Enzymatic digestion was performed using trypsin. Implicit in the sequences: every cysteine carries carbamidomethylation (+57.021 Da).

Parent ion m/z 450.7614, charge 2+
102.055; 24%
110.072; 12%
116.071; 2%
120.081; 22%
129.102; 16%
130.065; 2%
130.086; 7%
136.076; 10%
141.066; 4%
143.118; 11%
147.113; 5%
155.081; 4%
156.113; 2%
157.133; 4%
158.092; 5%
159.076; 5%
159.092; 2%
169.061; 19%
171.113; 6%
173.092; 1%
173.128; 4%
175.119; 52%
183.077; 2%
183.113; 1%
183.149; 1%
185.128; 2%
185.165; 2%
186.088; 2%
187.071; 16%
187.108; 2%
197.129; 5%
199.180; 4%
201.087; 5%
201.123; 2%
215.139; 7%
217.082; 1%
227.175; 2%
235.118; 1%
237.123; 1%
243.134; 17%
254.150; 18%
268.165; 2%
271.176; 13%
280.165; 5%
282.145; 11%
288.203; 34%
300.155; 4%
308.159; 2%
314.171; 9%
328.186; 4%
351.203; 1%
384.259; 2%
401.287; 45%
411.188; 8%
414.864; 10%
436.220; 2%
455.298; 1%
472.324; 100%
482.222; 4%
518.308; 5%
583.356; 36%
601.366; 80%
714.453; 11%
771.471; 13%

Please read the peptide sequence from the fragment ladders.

The precursor m/z of 450.7614 at charge 2+ translates to a neutral mass of 899.508 Da.

Reading the y ions from the C-terminus, with water plus a proton (19.018) as the start:
y1 175.119: +156.101 = R
y2 288.203: +113.084 = L/I
y3 401.287: +113.084 = L/I
y4 472.324: +71.037 = A
y5 601.366: +129.042 = E
y6 714.453: +113.087 = L/I
y7 771.471: +57.018 = G
From the last y ion to the intact peptide (MH+): 129.04 = E

We read the b series from the N-terminus, starting from a proton (1.007):
b 187.071: +186.064 = possibly W, or A + D, or E + G
b 300.155: +113.084 = L/I

The matched sequence, EGLEALLR, has a theoretical mass of 899.508 Da. Note that the steps do not separate L from I.

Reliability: very strong, 98%
Ion assignments:
ion	m/z
a1	102.055
internal GL-CO	143.118
internal AL-CO	157.133
y1-NH3	158.092
a2	159.076
b2-H2O	169.061
internal GL	171.113
internal EA-CO	173.092
y1	175.119
internal EA-H2O	183.077
internal AL	185.128
b2	187.071
internal LL-CO	199.180
internal EA	201.087
internal LE-CO	215.139
internal LL	227.175
internal LE	243.134
y2-NH3	271.176
b3-H2O	282.145
y2	288.203
b3	300.155
internal LEA	314.171
y3-NH3	384.259
y3	401.287
b4-H2O	411.188
y4-NH3	455.298
y4	472.324
b5-H2O	482.222
y5-H2O	583.356
y5	601.366
y6	714.453
y7	771.471